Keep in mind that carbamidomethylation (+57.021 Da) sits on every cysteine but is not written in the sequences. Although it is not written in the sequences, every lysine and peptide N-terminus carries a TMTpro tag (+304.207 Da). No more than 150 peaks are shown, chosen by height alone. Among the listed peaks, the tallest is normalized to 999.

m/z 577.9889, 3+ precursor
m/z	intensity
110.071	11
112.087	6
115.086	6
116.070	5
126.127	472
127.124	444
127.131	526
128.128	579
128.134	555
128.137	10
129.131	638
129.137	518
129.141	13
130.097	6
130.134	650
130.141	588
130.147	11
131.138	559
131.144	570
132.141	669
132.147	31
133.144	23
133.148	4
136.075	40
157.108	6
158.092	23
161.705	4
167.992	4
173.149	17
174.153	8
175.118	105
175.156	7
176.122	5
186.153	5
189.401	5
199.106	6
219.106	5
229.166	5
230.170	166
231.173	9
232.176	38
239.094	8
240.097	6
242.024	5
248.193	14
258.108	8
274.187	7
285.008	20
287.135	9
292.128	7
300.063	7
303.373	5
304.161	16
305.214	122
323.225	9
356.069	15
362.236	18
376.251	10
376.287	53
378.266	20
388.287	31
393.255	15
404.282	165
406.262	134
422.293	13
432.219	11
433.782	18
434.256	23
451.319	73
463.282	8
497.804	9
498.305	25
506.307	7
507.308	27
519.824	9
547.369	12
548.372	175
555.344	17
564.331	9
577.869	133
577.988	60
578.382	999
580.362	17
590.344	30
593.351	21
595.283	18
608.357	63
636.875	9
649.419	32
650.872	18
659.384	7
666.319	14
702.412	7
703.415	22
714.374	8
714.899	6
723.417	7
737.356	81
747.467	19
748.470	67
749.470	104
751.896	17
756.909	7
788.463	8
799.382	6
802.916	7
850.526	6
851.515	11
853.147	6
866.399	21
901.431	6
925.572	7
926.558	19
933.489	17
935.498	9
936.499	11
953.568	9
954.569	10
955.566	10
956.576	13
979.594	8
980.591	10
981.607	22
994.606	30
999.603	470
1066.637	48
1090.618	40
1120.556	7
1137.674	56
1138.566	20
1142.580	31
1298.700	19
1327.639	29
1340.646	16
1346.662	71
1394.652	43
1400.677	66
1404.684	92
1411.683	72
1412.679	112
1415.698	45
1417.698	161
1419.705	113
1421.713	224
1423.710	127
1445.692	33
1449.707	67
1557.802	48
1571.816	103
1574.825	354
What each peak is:
mz,ion
175.118,y(1) +R
304.161,y(2) +E
432.219,y(3) +Q
595.283,y(4) +Y
666.319,y(5) +A
737.356,y(6) +A
866.399,y(7) +E
1298.700,y(8) +K
434.256,b(1) +E
433.782,b(2)(2+) +K
498.305,b(3)(2+) +E
1066.637,b(4) +A
1137.674,b(5) +A
650.872,b(6)(2+) +Y
714.899,b(7)(2+) +Q
157.108,y(1)-H2O
158.092,y(1)-NH3
287.135,y(2)-NH3
406.262,a(1)
577.988,prec(3+)
112.087,immonium R-NH3
136.075,immonium Y
305.214,whole tag
126.127,reporter ion
127.124,reporter ion
127.131,reporter ion
128.128,reporter ion
128.134,reporter ion
128.137,reporter ion
129.131,reporter ion
129.137,reporter ion
129.141,reporter ion
130.134,reporter ion
130.141,reporter ion
130.147,reporter ion
131.138,reporter ion
131.144,reporter ion
132.141,reporter ion
132.147,reporter ion
133.144,reporter ion
133.148,reporter ion
176.122,y(1) 13C
Match: EKEAAYQER (90%)
Mods: only the fixed ones
Precursor mass error: +0.0 ppm
Bond coverage: 8 of 8
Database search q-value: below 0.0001
Precursor neutral mass: 1730.945 Da

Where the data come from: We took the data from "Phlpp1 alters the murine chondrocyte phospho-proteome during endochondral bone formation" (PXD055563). The sample analysed here came from Mus musculus. Sample conditions: material: chondrocytes; extract: total protein (unenriched); fraction: 09. The digestion used trypsin. Mass spectrometer used: Orbitrap Fusion Lumos.